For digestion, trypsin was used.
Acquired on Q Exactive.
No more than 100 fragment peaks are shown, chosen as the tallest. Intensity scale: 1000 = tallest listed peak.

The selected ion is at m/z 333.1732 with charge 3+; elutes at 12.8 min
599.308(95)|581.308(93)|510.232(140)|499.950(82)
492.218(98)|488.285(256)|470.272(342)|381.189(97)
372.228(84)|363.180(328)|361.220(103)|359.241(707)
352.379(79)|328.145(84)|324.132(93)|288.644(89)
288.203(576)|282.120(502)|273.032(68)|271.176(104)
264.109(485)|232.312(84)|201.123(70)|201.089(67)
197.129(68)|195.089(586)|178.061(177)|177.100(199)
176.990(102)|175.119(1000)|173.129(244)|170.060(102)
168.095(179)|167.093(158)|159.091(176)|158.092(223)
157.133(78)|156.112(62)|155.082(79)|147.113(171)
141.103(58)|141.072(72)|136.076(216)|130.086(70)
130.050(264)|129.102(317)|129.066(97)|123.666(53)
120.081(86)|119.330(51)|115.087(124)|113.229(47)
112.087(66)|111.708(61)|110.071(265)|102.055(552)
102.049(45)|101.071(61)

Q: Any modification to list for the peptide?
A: None to report.

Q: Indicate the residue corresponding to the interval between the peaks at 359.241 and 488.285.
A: Gap of 129.044 observed, consistent with residue mass 129.043 for glutamate (E).

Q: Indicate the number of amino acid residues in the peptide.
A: 9 residues long.

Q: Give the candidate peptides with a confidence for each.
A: GHSVEEALR
Chance of being right: 99%

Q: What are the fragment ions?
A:
175.119: y1
288.203: y2
359.241: y3
488.285: y4
195.089: b2
282.120: b3
381.189: b4
510.232: b5
158.092: y1-NH3
271.176: y2-NH3
470.272: y4-H2O
264.109: b3-H2O
363.180: b4-H2O
492.218: b5-H2O
167.093: a2
201.089: int. EA
102.055: Imm-E
110.071: Imm-H
112.087: Imm-R-NH3

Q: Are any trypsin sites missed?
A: The peptide contains none.